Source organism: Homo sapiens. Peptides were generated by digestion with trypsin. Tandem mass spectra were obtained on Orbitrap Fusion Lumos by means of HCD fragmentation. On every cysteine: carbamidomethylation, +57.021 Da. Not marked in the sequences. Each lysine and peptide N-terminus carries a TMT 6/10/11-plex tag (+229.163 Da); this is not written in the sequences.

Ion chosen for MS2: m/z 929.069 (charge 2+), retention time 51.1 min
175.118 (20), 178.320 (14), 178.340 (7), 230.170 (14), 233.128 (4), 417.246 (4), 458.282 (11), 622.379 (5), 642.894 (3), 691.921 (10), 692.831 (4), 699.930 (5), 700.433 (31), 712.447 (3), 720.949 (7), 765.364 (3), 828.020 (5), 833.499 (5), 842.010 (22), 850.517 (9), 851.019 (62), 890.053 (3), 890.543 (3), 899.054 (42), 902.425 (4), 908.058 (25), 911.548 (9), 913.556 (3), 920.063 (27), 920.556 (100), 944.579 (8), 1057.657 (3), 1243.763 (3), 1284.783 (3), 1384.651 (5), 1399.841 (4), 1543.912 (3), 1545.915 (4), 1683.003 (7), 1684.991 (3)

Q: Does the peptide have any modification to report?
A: Modifications to report: none.

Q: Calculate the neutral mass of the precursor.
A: From (m/z − 1.00728) × 2 we get 1856.123 Da.

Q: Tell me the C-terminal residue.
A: Residue: arginine (R).

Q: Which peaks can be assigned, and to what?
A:
175.118 → y1
417.246 → y3
913.556 → y7
1399.841 → y9
700.433 → y9++
458.282 → b2
944.579 → b4
1057.657 → b5
1284.783 → b7
642.894 → b7++
720.949 → b8++
1683.003 → b10
842.010 → b10++
691.921 → y9-NH3++
712.447 → b8-NH3++
833.499 → b10-NH3++
920.063 → prec-H2O++
920.556 → prec-NH3++
230.170 → whole tag

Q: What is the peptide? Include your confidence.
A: IDKELINRIER
Estimated confidence: 99%

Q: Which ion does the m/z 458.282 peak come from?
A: The peak at m/z 458.282 is assigned to b2, which represents the first 2 residues (ID), charge 1+.

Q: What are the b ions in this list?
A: b2, b4, b5, b7, b8 and b10.

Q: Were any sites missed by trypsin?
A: 2 (after K3 and R8).